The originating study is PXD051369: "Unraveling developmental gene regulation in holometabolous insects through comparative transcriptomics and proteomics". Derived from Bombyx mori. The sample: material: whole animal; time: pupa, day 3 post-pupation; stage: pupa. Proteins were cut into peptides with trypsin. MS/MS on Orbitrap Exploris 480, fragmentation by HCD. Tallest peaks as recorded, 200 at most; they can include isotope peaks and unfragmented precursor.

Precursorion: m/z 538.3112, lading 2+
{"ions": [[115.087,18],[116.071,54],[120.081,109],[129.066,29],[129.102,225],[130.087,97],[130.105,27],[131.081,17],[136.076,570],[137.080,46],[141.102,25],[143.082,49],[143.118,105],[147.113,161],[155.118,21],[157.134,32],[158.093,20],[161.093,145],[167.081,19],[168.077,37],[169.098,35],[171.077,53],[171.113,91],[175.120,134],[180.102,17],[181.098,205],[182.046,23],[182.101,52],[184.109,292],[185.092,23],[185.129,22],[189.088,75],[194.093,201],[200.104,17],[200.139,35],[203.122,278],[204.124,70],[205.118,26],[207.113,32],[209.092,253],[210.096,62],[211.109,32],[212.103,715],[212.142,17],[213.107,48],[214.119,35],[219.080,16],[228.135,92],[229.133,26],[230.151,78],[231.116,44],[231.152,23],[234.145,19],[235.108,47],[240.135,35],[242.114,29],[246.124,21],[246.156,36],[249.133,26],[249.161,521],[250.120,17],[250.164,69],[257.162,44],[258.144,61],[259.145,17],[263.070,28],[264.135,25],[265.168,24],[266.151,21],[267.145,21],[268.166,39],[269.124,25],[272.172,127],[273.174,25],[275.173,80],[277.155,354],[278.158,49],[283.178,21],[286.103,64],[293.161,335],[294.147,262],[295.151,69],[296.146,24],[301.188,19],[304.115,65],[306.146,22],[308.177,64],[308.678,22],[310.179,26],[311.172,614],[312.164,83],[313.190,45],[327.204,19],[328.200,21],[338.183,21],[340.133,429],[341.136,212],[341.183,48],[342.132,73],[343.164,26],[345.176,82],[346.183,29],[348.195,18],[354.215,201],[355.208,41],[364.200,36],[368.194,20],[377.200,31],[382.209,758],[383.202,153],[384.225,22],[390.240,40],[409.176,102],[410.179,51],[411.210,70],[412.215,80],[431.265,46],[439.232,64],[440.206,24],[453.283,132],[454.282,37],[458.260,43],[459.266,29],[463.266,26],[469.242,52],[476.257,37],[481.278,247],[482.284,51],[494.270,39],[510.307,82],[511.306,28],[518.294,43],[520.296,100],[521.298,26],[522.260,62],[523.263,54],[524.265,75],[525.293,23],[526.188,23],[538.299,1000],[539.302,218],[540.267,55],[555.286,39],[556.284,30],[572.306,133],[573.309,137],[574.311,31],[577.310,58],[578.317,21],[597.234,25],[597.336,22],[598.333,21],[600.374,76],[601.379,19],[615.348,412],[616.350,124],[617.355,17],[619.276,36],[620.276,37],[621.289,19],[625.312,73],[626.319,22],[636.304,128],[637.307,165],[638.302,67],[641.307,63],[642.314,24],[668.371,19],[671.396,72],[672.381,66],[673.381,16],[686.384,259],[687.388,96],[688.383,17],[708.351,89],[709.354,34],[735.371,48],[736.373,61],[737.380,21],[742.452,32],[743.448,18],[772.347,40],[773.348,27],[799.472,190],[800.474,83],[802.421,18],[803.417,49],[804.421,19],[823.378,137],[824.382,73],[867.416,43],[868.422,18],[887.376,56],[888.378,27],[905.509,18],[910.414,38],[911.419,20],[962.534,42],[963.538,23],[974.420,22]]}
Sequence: IYIAPSGVQK [99%]
Mods: none | Formula: C50H82N12O14 | Calculated monoisotopic mass: 1074.6073 Da | Precursor mass error: +0.5 ppm | Explained intensity: 23% | Organism: Bombyx mori | Precursor neutral mass: 1074.608 Da | Residues the ladder does not order: G7-V8
Matched peaks: y1-H2O at 129.102, y1-NH3 at 130.087, y1-H2O+i at 130.105, imm(Y) at 136.076, imm(Y)+i at 137.080, y1 at 147.113, int(PSG) at 242.114, a2 at 249.161, a2+i at 250.164, y2-H2O at 257.162, y2-NH3 at 258.144, y2-NH3+i at 259.145, y2 at 275.173, b2 at 277.155, b2+i at 278.158, y6^2 at 308.177, y6^2+i at 308.678, int(PSGV) at 341.183, int(YIA) at 348.195, b3 at 390.240, y4 at 431.265, int(PSGVQ) at 469.242, y5 at 518.294, y6-H2O at 597.336, y6 at 615.348, y6+i at 616.350, y6+2i at 617.355, y7-H2O at 668.371, y7 at 686.384, y7+i at 687.388, y8 at 799.472, y8+i at 800.474, y9 at 962.534, y9+i at 963.538
Probable co-eluting peptide: TSDM[Oxidation]TFMAR, 2+, precursor 538.23. Ions: y1 at 175.120, b2 at 189.088, y2 at 246.156, b3 at 304.115, y3 at 377.200, y4 at 524.265, y5 at 625.312, y6 at 772.347, y7 at 887.376